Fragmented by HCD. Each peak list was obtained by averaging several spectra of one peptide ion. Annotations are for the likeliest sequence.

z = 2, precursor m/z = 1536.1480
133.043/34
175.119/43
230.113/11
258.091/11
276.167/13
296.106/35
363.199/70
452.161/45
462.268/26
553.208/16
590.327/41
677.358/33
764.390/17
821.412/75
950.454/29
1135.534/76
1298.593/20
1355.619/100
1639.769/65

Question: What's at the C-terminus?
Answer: That is arginine (R).

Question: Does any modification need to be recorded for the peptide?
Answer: Yes, it carries carbamidomethylation on C1, carbamidomethylation on C7 and carbamidomethylation on C11.

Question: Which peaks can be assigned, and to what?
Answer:
mz,ion
175.119,y1
276.167,y2
363.199,y3
462.268,y4
590.327,y6
677.358,y7
764.390,y8
821.412,y9
950.454,y10
1135.534,y12
1298.593,y13
1355.619,y14
1639.769,y18
452.161,b3
553.208,b4
133.043,a1
296.106,a2
230.113,int. QT

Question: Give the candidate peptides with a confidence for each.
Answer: C[Carbamidomethyl]YQTSSC[Carbamidomethyl]GTGC[Carbamidomethyl]GIGGGIGYGQEGSSGAVSTR
Chance of being right: 99%

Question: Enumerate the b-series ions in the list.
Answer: b3 and b4.

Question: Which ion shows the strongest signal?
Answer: You are looking at y14 at m/z 1355.619, which corresponds to the last 14 residues (GYGQEGSSGAVSTR), charge 1+.

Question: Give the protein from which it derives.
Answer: Keratin-associated protein 1-1 (KRTAP1-1, Q07627), residues 85 to 115.